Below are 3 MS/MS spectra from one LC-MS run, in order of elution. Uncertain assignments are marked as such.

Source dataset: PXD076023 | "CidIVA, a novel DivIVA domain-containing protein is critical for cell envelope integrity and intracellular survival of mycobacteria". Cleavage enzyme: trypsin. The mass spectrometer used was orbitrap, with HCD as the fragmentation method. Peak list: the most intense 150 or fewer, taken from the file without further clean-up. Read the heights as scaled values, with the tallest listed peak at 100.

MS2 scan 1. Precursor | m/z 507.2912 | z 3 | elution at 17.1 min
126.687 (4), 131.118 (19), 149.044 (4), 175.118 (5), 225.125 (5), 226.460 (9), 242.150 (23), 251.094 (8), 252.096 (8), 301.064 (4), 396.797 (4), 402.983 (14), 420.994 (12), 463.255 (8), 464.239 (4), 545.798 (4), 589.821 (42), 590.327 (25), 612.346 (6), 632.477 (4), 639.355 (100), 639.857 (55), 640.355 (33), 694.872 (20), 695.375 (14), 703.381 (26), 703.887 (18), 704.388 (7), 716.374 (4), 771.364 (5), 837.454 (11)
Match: IQVANRPQPSGPVR picked at isotope +1, 90%
Mods: none; Chemical formula: C65H111N23O19; Matched intensity: 77%; Precursor neutral mass: 1518.852 Da (M+1 peak)
Interpreted peaks: y1 = 175.12, b2-NH3 = 225.13, b2 = 242.15, y11++ = 589.82, y11++ isotope = 590.33, y6 = 612.35, y12++ = 639.36, y12++ isotope = 639.86, y12++ 2nd isotope = 640.36, y13-NH3++ = 694.87, y13-NH3++ isotope = 695.38, y13++ = 703.38, y13++ isotope = 703.89, y13++ 2nd isotope = 704.39, y8 = 837.45

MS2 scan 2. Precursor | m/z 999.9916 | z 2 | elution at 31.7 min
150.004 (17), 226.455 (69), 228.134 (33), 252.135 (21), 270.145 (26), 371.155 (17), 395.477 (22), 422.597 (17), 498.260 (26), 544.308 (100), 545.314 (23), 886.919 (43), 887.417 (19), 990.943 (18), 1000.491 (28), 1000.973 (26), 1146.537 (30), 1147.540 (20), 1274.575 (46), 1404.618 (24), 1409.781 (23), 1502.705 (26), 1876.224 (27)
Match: NLPATVEGAN(+0.98)GLSDDPGTAAK, 80%; something unlisted, 20%
Precursor neutral mass: 1997.969 Da
Interpreted peaks: b2 = 228.13, int(PAT-H2O) = 252.14, int(PAT) = 270.15, int(DPGT) = 371.16, y6 = 544.31, y6 isotope = 545.31, y12 = 1146.54, y12 isotope = 1147.54, y14 = 1274.58, y16 = 1502.71

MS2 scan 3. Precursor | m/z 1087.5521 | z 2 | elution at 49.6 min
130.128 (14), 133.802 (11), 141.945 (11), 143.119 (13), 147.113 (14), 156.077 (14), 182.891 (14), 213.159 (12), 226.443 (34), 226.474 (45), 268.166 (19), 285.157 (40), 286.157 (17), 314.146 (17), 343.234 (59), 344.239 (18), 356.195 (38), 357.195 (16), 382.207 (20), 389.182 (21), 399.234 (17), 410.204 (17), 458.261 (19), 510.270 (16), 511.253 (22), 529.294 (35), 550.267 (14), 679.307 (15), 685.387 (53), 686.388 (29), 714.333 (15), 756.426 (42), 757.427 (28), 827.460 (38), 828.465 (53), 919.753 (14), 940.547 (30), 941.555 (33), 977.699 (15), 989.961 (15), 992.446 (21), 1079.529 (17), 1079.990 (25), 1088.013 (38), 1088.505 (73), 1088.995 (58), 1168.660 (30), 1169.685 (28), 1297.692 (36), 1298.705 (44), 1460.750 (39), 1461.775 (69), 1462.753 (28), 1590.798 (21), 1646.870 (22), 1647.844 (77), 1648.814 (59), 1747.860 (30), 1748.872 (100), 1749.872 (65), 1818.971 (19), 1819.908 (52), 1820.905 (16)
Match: GLNAATGEYEDLLAAGVADPVK, 99%
Mods: none; Chemical formula: C95H152N24O34; Mass error: -0.3 ppm; Matched intensity: 40%; Precursor neutral mass: 2173.090 Da
Interpreted peaks: a2 = 143.12, y1 = 147.11, b3 = 285.16, b3 isotope = 286.16, y3 = 343.23, y3 isotope = 344.24, b4 = 356.20, b4 isotope = 357.20, b5-NH3 = 410.20, y4 = 458.26, b6-H2O = 510.27, b6-NH3 = 511.25, y5 = 529.29, y7 = 685.39, y7 isotope = 686.39, b8 = 714.33, y8 = 756.43, y8 isotope = 757.43, y9 = 827.46, y10 = 940.55, y10 isotope = 941.56, y12 = 1168.66, y13 = 1297.69, y13 isotope = 1298.71, y14 = 1460.75, y17 = 1747.86